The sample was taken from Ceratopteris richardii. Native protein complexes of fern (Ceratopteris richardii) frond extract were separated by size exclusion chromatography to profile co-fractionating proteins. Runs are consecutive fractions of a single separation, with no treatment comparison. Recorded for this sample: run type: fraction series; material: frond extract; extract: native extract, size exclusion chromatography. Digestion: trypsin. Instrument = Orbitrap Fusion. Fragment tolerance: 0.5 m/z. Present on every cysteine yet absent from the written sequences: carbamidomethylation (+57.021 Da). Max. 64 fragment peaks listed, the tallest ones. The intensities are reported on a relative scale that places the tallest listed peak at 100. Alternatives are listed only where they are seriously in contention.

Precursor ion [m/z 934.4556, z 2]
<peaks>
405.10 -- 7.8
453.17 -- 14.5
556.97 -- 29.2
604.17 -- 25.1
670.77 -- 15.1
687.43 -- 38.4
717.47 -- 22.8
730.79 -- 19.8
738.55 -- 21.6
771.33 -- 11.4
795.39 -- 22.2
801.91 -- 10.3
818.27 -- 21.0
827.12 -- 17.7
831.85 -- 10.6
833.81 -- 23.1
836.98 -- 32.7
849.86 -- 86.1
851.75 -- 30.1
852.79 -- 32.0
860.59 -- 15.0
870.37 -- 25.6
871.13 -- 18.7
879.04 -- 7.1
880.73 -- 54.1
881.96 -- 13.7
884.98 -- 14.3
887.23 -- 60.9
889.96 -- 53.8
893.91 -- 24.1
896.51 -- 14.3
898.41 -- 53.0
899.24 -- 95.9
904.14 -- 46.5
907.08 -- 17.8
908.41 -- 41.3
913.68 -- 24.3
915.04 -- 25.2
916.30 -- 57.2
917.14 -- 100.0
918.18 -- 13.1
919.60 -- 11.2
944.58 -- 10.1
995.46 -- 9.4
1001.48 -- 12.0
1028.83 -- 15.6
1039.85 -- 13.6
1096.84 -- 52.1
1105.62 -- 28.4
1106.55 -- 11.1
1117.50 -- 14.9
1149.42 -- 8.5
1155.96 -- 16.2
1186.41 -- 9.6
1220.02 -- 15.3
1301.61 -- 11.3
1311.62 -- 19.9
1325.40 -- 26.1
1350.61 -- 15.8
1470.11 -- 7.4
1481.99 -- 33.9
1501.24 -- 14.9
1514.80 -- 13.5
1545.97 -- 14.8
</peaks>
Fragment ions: y3 +VMR at 405.10 | y11 at 1311.62 | b6 at 556.97 | b9 +CIS at 917.14 | b9-18 at 899.24 | b9 13C at 918.18
Candidates, best first:
#1 GVDTIACISVNDAFVMR (90%)
Molecular formula: C79H130N22O26S2
Share of listed intensity explained: 16%
Backbone bonds with an ion: 3 of 16
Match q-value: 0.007
Protein: Glutaredoxin-dependent peroxiredoxin (KP509_10G056600, A0A8T2U292)
Location: 138-154
Species: Ceratopteris richardii
Neutral mass: 1866.897 Da